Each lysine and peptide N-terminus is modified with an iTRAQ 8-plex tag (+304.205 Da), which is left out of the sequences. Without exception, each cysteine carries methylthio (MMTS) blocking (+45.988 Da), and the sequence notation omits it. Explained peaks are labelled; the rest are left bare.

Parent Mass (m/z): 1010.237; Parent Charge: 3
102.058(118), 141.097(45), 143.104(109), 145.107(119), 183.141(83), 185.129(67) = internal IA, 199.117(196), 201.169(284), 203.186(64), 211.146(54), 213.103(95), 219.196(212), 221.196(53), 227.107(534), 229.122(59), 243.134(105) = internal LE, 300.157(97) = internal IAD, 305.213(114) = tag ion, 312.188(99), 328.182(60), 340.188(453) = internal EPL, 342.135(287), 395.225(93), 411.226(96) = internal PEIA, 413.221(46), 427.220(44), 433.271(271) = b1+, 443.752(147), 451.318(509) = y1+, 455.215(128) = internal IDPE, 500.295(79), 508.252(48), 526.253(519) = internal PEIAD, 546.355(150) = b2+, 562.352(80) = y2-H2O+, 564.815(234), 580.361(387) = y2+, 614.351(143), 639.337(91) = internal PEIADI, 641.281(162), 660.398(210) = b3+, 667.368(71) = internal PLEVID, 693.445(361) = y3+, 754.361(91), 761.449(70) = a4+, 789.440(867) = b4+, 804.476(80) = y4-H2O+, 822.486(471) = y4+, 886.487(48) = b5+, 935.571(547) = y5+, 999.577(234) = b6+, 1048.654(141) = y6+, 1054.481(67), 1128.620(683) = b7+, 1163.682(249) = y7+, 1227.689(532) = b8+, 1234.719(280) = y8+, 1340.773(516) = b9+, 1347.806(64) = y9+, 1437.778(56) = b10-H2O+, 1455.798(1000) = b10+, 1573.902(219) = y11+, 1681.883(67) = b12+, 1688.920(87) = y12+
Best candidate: QLNEPLEVIDPEIADIIELEK [99%]
Modified residues: only the fixed ones
Explained intensity: 73%
Protein match: Serine hydroxymethyltransferase (LLUT_LOCUS18890, A0AAV1X8B7)
Residues: 31-51
Observed mass: 3027.689 Da
Stretches of unproven order: P11-E12

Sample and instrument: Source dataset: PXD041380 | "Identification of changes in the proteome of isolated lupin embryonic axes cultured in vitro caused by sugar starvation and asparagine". The study covers Lupinus albus and Lupinus mutabilis. Proteins were digested with trypsin. The peptides were measured on Q Exactive.